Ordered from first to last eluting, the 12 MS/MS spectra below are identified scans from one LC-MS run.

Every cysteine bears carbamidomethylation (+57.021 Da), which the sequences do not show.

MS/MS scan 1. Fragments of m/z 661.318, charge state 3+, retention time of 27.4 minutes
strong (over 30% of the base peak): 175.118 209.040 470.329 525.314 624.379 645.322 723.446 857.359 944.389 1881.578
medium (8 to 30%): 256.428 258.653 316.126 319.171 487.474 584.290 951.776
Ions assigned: 175.118 y1 | 319.171 y3 | 857.359 y7 | 944.389 y8 | 525.314 b5 | 624.379 b6 | 723.446 b7 | 316.126 int(SNN)
Rank 1: TRPAVVVSNNSCNTYGSR
Confidence in the match: 90%
Close rivals: n/a
Species: Nitrospira moscoviensis
Residues the ladder does not order: T1-V5, S8-N10, C12-Y15, G16-S17

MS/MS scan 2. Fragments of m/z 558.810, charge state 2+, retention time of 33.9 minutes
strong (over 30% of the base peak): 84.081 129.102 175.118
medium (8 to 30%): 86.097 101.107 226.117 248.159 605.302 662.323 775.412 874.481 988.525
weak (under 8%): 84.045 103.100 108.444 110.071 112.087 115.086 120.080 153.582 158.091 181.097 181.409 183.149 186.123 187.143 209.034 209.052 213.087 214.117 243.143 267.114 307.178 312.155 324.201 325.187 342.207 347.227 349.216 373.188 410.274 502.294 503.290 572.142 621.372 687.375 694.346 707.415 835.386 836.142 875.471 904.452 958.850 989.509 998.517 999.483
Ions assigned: 175.118 y1 | 502.294 y4 | 662.323 y5 | 775.412 y6 | 874.481 y7 | 988.525 y8 | 243.143 b2 | 342.207 b3 | 158.091 y1-NH3 | 226.117 b2-NH3 | 324.201 b3-H2O | 325.187 b3-NH3 | 101.107 a1 | 373.188 int(VLC) | 84.081 imm. K-NH3 | 86.097 imm. L/I | 112.087 imm. R-NH3
Rank 1: KNVLCVIDR
Confidence in the match: 99%
Close rivals: n/a
Species: Nitrospira moscoviensis
Residues the ladder does not order: V6-D8

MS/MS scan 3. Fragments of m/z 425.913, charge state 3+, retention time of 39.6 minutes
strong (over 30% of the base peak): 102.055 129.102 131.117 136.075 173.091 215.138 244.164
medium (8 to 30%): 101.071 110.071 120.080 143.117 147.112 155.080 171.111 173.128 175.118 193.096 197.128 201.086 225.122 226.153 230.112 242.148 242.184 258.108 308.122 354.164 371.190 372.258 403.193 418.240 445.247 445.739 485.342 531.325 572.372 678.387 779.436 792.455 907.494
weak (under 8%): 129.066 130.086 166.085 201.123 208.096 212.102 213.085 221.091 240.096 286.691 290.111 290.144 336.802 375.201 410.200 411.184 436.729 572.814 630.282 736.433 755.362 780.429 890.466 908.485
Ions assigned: 147.112 y1 | 244.164 y2 | 372.258 y3 | 485.342 y4 | 572.372 y5 | 286.691 y5++ | 792.455 y7 | 242.148 b2 | 371.190 b3 | 129.102 y1-H2O | 130.086 y1-NH3 | 226.153 y2-H2O | 572.814 y10-H2O++ | 225.122 b2-NH3 | 354.164 b3-NH3 | 290.111 int(GYS-H2O) | 308.122 int(GYS) | 101.071 imm. Q | 102.055 imm. E | 136.075 imm. Y
Rank 1: LQELGYSLKPK
Confidence in the match: 99%
Close rivals: n/a
Species: Nitrospira moscoviensis
Residues the ladder does not order: L1-Q2, G5-Y6

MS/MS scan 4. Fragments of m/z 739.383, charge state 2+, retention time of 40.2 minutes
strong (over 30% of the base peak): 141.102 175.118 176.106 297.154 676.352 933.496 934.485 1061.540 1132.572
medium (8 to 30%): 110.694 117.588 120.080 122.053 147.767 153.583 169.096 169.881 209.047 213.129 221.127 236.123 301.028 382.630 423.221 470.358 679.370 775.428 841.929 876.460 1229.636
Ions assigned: 175.118 y1 | 676.352 y6 | 775.428 y7 | 876.460 y8 | 933.496 y9 | 1061.540 y10 | 1132.572 y11 | 1229.636 y12 | 221.127 a2 | 297.154 int(PAQ) | 120.080 imm. F
Rank 1: FTPAQGTVTVTAER
Confidence in the match: 90%
Close rivals: n/a
Species: Nitrospira moscoviensis
Residues the ladder does not order: F1-T2, T9-E13

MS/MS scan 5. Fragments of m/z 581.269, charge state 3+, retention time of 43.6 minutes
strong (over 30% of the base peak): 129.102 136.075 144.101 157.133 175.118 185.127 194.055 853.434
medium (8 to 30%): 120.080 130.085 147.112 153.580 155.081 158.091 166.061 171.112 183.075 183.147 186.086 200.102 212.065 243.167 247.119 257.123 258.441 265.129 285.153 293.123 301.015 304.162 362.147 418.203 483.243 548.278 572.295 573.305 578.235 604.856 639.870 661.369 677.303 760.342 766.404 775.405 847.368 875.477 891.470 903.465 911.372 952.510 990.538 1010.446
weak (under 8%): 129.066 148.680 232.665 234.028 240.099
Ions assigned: 175.118 y1 | 304.162 y2 | 418.203 y3 | 578.235 y4 | 677.303 y5 | 911.372 y7 | 185.127 b2 | 158.091 y1-NH3 | 760.342 y6-CH4SO | 847.368 y7-CH4SO | 157.133 a2 | 257.123 int(GQA) | 136.075 imm. Y
Rank 1: LAVGQAQYSM[Oxidation]VCNER
Confidence in the match: 99%
Close rivals: n/a
Species: Nitrospira moscoviensis
Residues the ladder does not order: L1-A2, V3-Y8, S9-M10

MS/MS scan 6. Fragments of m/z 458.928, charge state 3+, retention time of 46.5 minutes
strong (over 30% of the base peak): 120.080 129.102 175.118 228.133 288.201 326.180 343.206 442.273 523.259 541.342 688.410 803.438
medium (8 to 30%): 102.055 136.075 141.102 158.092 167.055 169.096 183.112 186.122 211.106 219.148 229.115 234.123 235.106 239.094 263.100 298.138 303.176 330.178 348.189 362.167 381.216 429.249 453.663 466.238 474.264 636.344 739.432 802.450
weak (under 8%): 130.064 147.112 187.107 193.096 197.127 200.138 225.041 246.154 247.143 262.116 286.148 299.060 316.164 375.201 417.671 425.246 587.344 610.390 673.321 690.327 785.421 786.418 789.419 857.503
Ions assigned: 175.118 y1 | 246.154 y2 | 303.176 y3 | 466.238 y4 | 523.259 y5 | 636.344 y6 | 610.390 b6 | 739.432 b7 | 158.092 y1-NH3 | 286.148 y3-NH3 | 102.055 imm. E | 136.075 imm. Y
Rank 1: KLTVPAELGYGAR
Confidence in the match: 99%
Close rivals: n/a
Species: Nitrospira moscoviensis
Residues the ladder does not order: K1-A6
Another precursor seems to contribute: INFVVPAR/2 at m/z 458.27, with 228.133 b2 | 343.206 y3 | 375.201 b3 | 442.273 y4 | 541.342 y5 | 688.410 y6 | 802.450 y7

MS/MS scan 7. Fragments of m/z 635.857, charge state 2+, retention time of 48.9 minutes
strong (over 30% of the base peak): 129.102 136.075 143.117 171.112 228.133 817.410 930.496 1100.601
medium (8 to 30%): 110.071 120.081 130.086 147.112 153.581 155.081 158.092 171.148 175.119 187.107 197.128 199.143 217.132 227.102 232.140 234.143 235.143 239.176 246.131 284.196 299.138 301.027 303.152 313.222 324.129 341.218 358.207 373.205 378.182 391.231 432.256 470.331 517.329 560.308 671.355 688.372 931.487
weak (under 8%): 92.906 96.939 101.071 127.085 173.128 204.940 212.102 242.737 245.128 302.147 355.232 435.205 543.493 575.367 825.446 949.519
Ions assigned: 175.119 y1 | 232.140 y2 | 432.256 y4 | 560.308 y5 | 688.372 y6 | 817.410 y7 | 930.496 y8 | 1100.601 y10 | 171.112 b2 | 228.133 b3 | 341.218 b4 | 158.092 y1-NH3 | 671.355 y6-NH3 | 143.117 a2 | 313.222 a4 | 284.196 int(GLL) | 101.071 imm. Q
Rank 1: AVGLLEQQSLGR
Confidence in the match: 99%
Close rivals: n/a
Species: Nitrospira moscoviensis
Residues the ladder does not order: A1-V2, S9-L10

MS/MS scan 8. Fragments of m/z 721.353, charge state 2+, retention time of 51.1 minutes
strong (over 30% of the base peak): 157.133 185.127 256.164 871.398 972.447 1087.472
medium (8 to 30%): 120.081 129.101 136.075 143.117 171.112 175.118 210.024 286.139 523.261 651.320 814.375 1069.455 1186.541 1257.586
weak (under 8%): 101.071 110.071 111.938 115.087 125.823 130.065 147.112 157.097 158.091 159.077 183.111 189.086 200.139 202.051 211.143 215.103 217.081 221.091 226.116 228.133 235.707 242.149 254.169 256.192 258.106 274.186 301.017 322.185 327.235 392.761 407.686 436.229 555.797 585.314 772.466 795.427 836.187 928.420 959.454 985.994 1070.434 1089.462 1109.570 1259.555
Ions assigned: 175.118 y1 | 322.185 y2 | 436.229 y3 | 523.261 y4 | 651.320 y5 | 814.375 y6 | 871.398 y7 | 972.447 y8 | 1087.472 y9 | 1186.541 y10 | 1257.586 y11 | 185.127 b2 | 256.164 b3 | 158.091 y1-NH3 | 1069.455 y9-H2O | 1070.434 y9-NH3 | 157.133 a2 | 143.117 int(AV-CO) | 159.077 int(TG) | 171.112 int(AV) | 189.086 int(DT-CO) | 215.103 int(VD) | 217.081 int(DT) | 221.091 int(GY) | 286.139 int(AVD) | 101.071 imm. Q | 120.081 imm. F | 136.075 imm. Y
Rank 1: AIAVDTGYQSNFR
Confidence in the match: 99%
Close rivals: n/a
Residues the ladder does not order: A1-I2

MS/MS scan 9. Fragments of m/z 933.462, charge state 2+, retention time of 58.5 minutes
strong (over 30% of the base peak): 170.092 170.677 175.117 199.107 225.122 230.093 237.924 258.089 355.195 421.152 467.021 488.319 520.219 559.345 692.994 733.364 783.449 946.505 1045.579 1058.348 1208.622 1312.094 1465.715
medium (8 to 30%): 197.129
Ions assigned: 175.117 y1 | 488.319 y4 | 559.345 y5 | 783.449 y7 | 946.505 y8 | 1045.579 y9 | 1208.622 y10 | 1465.715 y12 | 733.364 y12++ | 225.122 b2-H2O | 199.107 int(TP) | 230.093 int(PC-CO) | 258.089 int(PC) | 421.152 int(PCY) | 520.219 int(PCYV)
Rank 1: ELGTPCYVYSHATLVR
Confidence in the match: 99%
Close rivals: n/a
Species: Nitrospira moscoviensis
Residues the ladder does not order: E1-T4, P5-C6, S10-H11, T13-V15

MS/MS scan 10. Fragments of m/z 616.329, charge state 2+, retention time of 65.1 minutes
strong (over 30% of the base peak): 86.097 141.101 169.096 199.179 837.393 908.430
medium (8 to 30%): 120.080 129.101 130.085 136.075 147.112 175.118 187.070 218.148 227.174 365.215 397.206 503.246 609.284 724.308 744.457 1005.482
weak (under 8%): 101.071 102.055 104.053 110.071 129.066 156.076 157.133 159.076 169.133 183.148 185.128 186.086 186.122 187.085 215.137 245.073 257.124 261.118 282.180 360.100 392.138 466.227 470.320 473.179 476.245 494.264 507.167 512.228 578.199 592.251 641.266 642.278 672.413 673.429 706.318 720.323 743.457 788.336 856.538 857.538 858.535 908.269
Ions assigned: 147.112 y1 | 218.148 y2 | 365.215 y3 | 609.284 y5 | 724.308 y6 | 837.393 y7 | 908.430 y8 | 1005.482 y9 | 503.246 y9++ | 227.174 b2 | 129.101 y1-H2O | 130.085 y1-NH3 | 476.245 y4-H2O | 199.179 a2 | 141.101 int(PA-CO) | 157.133 int(AL-CO) | 169.096 int(PA) | 185.128 int(AL) | 245.073 int(DE) | 282.180 int(LPA) | 360.100 int(DDE) | 397.206 int(PALD) | 507.167 int(DDEF) | 512.228 int(PALDD) | 86.097 imm. L/I | 102.055 imm. E | 120.080 imm. F
Rank 1: ILPALDDEFAK
Confidence in the match: 99%
Close rivals: n/a
Species: Nitrospira moscoviensis
Residues the ladder does not order: D7-E8

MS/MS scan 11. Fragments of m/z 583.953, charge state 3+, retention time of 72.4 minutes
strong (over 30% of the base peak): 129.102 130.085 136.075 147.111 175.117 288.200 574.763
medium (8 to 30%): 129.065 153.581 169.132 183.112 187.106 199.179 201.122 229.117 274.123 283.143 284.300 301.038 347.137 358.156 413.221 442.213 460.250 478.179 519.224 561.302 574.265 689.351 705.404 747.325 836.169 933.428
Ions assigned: 175.117 y1 | 288.200 y2 | 460.250 y4 | 561.302 y5 | 689.351 y6 | 933.428 y8 | 274.123 b2 | 442.213 b4-H2O | 347.137 int(CSV) | 478.179 int(CSVM)
Rank 1: ICSVMLLDEQTGDLR
Confidence in the match: 99%
Close rivals: n/a
Species: Nitrospira moscoviensis
Residues the ladder does not order: I1-C2, S3-L7, D8-E9, G12-D13

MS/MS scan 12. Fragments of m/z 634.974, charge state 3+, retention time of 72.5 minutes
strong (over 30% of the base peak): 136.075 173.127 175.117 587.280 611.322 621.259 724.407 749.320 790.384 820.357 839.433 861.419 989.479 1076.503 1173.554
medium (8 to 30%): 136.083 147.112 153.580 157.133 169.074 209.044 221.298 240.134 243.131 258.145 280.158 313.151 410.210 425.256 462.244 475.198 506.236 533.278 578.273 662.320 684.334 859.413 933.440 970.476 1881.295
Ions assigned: 175.117 y1 | 425.256 y3 | 611.322 y5 | 724.407 y6 | 839.433 y7 | 970.476 y8 | 506.236 b4 | 621.259 b5 | 749.320 b6 | 820.357 b7 | 933.440 b8 | 533.278 y9-H2O++ | 136.075 imm. Y
Rank 1: RADYDQALMDIGEHLR
Confidence in the match: 99%
Close rivals: n/a
Species: Nitrospira moscoviensis
Residues the ladder does not order: R1-Y4, G12-E13, H14-L15

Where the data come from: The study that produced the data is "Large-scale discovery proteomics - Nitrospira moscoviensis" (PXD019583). Material from Nitrospira moscoviensis was analysed. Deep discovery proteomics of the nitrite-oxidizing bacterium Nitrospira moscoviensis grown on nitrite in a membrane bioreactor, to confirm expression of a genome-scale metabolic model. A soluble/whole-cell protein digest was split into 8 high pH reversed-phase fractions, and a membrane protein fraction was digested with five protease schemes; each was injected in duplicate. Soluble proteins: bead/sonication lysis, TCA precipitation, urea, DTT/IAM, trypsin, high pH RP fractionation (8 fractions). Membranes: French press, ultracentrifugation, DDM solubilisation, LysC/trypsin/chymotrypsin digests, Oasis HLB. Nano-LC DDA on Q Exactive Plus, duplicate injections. Sample conditions: run type: fraction series; strain: M-1; genome: NZ_CP011801.1; material: cells; medium: NOB mineral salts medium with nitrite; setting: membrane bioreactor, steady state; extract: soluble protein fraction, high pH reversed-phase fractionated; fraction: high pH fraction 4. The peptides come from proteins digested with trypsin.